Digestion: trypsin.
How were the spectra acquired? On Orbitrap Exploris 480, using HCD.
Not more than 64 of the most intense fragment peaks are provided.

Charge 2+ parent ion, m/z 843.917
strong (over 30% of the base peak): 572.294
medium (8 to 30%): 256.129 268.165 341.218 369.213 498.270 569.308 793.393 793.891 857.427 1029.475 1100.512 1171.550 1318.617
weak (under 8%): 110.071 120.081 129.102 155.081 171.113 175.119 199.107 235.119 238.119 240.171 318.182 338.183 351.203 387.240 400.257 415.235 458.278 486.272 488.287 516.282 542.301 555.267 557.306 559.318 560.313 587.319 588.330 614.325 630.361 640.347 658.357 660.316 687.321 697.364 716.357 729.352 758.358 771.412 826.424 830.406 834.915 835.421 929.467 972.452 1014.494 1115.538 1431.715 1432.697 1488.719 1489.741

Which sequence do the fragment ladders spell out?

The precursor has m/z 843.917 and charge 2+, which gives a neutral mass of 1685.819 Da.

y ladder as read from the C-terminus, with water plus a proton (19.018) as the base:
y1 175.119: +156.101 = R
y2 338.183: +163.064 = Y
y4 572.294: +234.111 = a gap that may be A + Y, or F + S, or H + P (this step gives no order)
y5 687.321: +115.027 = D
y6 758.358: +71.037 = A
y7 857.427: +99.069 = V
y8 972.452: +115.025 = D
y9 1029.475: +57.023 = G
y10 1100.512: +71.037 = A
y11 1171.550: +71.038 = A
y12 1318.617: +147.067 = F
y14 1488.719: +170.102 = a gap that may be A + V, or G + L/I (this step gives no order)
Step from the last y ion to MH+: 198.11 = a gap that may be P + T (this step gives no order)

b series | from N-terminus | start H+ (1.007):
b2 199.107: +198.100 = a gap that may be P + T (this step gives no order)
b3 256.129: +57.022 = G
b4 369.213: +113.084 = L/I
b5 516.282: +147.069 = F
b6 587.319: +71.037 = A
b7 658.357: +71.038 = A
b9 830.406: +172.049 = a gap that may be D + G (this step gives no order)
b10 929.467: +99.061 = V
b(n) 1115.538: +186.071 = a gap that may be W, or A + D, or E + G (this step gives no order)

The steps fix {198.100}GLFAAGDVAD{234.111}YR, where a mass stands for residues that they leave open. I and L are not distinguished.

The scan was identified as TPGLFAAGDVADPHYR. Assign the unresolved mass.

198.100 Da is TP, whose residues add up to 198.100.
234.111 Da is PH, whose residues add up to 234.112.
Calculated mass 1685.816 Da; observed 1685.819 Da.

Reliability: 0.99
Ion assignments: {"175.119": "y1", "338.183": "y2", "572.294": "y4", "687.321": "y5", "758.358": "y6", "857.427": "y7", "972.452": "y8", "1029.475": "y9", "1100.512": "y10", "1171.550": "y11", "1318.617": "y12", "716.357": "y13^2+", "1488.719": "y14", "793.393": "y15^2+", "199.107": "b2", "256.129": "b3", "369.213": "b4", "516.282": "b5", "587.319": "b6", "658.357": "b7", "830.406": "b9", "929.467": "b10", "1115.538": "b12", "555.267": "y4-17", "238.119": "b3-18", "351.203": "b4-18", "498.270": "b5-18", "569.308": "b6-18", "640.347": "b7-18", "697.364": "b8-18", "171.113": "a2", "341.218": "a4", "488.287": "a5", "630.361": "a7", "834.915": "parent-18^2+", "155.081": "int. PG", "235.119": "int. PH", "268.165": "int. PGL", "318.182": "int. GLF", "415.235": "int. PGLF", "486.272": "int. PGLFA", "557.306": "int. PGLFAA", "110.071": "imm. H", "120.081": "imm. F", "793.891": "y15^2+ iso1"}